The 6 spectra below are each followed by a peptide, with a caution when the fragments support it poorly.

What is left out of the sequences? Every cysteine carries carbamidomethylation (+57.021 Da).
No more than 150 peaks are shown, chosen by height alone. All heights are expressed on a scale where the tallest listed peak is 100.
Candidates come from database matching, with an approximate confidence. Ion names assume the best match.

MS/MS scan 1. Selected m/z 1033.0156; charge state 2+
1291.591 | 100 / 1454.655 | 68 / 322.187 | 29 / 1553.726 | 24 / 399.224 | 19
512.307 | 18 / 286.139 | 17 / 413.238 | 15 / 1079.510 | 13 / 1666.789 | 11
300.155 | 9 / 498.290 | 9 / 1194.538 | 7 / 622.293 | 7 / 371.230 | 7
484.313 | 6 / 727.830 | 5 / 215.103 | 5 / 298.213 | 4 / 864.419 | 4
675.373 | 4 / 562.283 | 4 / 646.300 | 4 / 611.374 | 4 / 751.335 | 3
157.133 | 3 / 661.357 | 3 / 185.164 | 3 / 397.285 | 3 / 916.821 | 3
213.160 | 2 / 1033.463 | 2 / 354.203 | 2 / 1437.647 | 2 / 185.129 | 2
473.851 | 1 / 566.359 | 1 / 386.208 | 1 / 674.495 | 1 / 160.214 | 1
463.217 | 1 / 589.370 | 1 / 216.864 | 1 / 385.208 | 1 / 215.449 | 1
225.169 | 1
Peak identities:
y2 +FR 322.187
y6 622.293
y7 +E 751.335
y8 +L 864.419
y10 +NT 1079.510
y11 +D 1194.538
y12 +P 1291.591
y12^2+ 646.300
y13 +Y 1454.655
y13^2+ 727.830
y14 +V 1553.726
b2 +VD 215.103
b3 +A 286.139
b4 +I 399.224
b5 +L 512.307
b6 +V 611.374
a4 371.230
a5 484.313
internal AI-28 157.133
internal AI 185.129
internal LV-28 185.164
internal LV 213.160
internal AIL 298.213
internal DAI 300.155
internal DAIL 413.238
Top hit: VDAILVYPDNTLEGGADFR
Est. probability: 0.99
Chemical formula: C92H141N23O31
Mass error: +0.1 ppm
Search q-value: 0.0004
From protein: Glutathione hydrolase proenzyme (SAMN05444388_11428, A0A1M5UKB5)
Protein's organism: Flavobacterium johnsoniae

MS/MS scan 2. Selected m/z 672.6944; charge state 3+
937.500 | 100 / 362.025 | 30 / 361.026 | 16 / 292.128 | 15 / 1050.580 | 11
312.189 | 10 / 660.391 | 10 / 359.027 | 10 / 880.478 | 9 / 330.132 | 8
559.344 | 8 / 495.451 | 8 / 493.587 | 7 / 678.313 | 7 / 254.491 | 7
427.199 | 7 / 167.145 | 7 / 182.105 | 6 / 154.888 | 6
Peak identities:
y5 559.344
y6 +T 660.391
y8 +GY 880.478
y9 +G 937.500
y10 +L 1050.580
b3 +AGY 292.128
internal PTL 312.189
Top hit: AGYYPTLSLLGGYTALDLK
Est. probability: 0.80
Runners-up: AGYYPTISLLGGYTALDLK (0.05)
These differ only by I and L, which have the same mass.

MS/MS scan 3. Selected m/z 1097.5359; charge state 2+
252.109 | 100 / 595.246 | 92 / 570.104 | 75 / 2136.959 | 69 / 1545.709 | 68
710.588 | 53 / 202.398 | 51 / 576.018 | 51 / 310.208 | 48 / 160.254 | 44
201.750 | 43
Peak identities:
b5 595.246
b14 1545.709
Top hit: NM(+15.99)IGYPTEGFGFSKNYKPK
Est. probability: 0.60

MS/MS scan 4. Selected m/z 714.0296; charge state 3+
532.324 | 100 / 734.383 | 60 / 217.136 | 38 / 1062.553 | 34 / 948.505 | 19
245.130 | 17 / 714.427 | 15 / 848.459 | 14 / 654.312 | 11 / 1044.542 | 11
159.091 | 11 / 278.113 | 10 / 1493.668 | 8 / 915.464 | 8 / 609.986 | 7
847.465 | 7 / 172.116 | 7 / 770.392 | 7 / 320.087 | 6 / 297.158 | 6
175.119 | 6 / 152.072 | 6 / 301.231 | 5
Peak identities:
y1 +R 175.119
y4 +PFL 532.324
y6 +SD 734.383
y7 +I 847.465
y8 +T 948.505
y9 +N 1062.553
b2 +MI 245.130
b8 915.464
y9-18 1044.542
a2 217.136
internal YN 278.113
Top hit: MIQSIENVYNTISDPFLR
Est. probability: 0.90
Chemical formula: C95H150N24O30S
Mass error: -0.0 ppm
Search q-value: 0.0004
From protein: Tetratricopeptide repeat protein (SAMN05444388_109159, A0A1M5S7X6)
Protein's organism: Flavobacterium johnsoniae

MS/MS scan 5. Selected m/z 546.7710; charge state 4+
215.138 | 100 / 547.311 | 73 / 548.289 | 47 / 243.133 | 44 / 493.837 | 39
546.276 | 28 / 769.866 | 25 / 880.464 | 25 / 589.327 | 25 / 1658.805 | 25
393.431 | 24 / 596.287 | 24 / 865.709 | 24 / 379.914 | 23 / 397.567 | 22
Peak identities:
y5 589.327
b2 +TL 215.138
b14^2+ 769.866
Top hit: TLELHNIDVDTAESGEEALK
Est. probability: 0.60

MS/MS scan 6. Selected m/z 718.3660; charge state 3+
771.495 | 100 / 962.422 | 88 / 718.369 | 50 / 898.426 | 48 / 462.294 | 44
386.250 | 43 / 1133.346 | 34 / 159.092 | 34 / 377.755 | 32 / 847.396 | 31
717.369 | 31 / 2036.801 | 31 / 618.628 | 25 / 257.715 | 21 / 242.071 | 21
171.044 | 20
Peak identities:
y4 462.294
y7 +PVI 771.495
y7^2+ 386.250
b7 847.396
b8 +D 962.422
b8-64 898.426
Top hit: KDM(+15.99)QTNLDFGTDPVITTLK
Est. probability: 0.60

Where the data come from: The sample analysed here came from Flavobacterium johnsoniae. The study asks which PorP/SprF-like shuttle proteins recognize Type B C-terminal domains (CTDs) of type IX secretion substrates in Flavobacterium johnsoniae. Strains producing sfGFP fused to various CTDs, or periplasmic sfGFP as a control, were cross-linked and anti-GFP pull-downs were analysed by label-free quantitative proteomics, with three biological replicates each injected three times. The proteins had been digested by trypsin. Measurements were performed with Q Exactive Plus as the instrument. Fragment m/z values are singly charged equivalents where a charge could be assigned, and as recorded otherwise.